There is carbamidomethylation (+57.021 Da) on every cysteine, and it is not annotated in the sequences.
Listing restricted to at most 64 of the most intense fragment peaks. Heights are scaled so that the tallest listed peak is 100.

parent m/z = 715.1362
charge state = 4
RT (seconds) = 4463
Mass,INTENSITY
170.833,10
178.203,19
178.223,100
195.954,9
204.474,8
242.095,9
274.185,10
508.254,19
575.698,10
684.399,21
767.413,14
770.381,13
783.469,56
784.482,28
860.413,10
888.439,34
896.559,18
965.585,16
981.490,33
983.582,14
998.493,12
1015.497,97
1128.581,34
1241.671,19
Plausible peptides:
- KGLINTGVLSVGADQYLLPK[+114.0429]DYHNK, probability 90%
PTMs: a diglycine remnant of ubiquitin on K20
Precursor mass error: +0.8 ppm
Share of listed intensity explained: 59%
Cleavages seen: 8 of 24
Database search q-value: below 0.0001
From protein: Lysine-specific histone demethylase 2 (KDM1B, Q8NB78)
Residues: 359-383
Taxon: Homo sapiens
Stretches of unproven order: K1-G7, G12-Y16, P19-K25
Peak labels: y7 at 1015.497 | y7(2+) at 508.254 | y8 at 1128.581 | y9 at 1241.671 | y14(2+) at 888.439 | y16(2+) at 981.490 | b7 at 684.399 | b8 at 783.469 | b9 at 896.559 | b10 at 983.582 | b10-18 at 965.585

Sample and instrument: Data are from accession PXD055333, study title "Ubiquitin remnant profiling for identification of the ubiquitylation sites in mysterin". The sample derives from Homo sapiens. Conditions of this sample: strain: HEK293T; material: cells; genotype: mysterin RING finger and ATPase mutant (H4014N/K2426A/K2775A) overexpression; extract: K-ε-GG ubiquitin remnant peptide enrichment. Enzymatic digestion was performed using trypsin. Tandem mass spectra were obtained on Orbitrap Fusion Lumos by means of HCD fragmentation.